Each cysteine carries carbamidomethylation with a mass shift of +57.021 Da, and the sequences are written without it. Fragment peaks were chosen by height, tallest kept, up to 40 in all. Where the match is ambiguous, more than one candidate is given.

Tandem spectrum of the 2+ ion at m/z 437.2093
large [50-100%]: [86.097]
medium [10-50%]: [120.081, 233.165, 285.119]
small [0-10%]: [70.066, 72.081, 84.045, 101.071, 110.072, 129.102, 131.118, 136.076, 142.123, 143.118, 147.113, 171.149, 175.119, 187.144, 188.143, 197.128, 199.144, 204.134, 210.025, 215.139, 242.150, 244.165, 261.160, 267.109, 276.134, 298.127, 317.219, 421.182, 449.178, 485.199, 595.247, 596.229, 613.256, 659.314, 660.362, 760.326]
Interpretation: LFQAEHE, very likely
Mods: none
Formula: C39H56N10O13
Mass error: +1.4 ppm
Organism: Porites lobata
Neutral mass: 872.404 Da
Order not shown by the fragments: A4-E5, H6-E7
Annotation: 86.097: immonium L/I, 120.081: immonium F, 233.165: a2, 285.119: y2, 596.229: y5-NH3, 101.071: immonium Q, 110.072: immonium H, 485.199: y4, 261.160: b2, 595.247: y5-H2O, 84.045: immonium E-H2O, 267.109: y2-H2O, 613.256: y5, 760.326: y6, 298.127: y5-H2O++, 276.134: int FQ

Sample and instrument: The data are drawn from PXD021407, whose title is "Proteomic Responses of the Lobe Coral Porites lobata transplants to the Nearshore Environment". The sample was prepared from Porites lobata. Conditions of this sample: material: coral fragment; extract: host S9 post-mitochondrial protein fraction, tryptic digest. Digestion of the proteins employed trypsin. Spectra were recorded on Q Exactive using HCD fragmentation.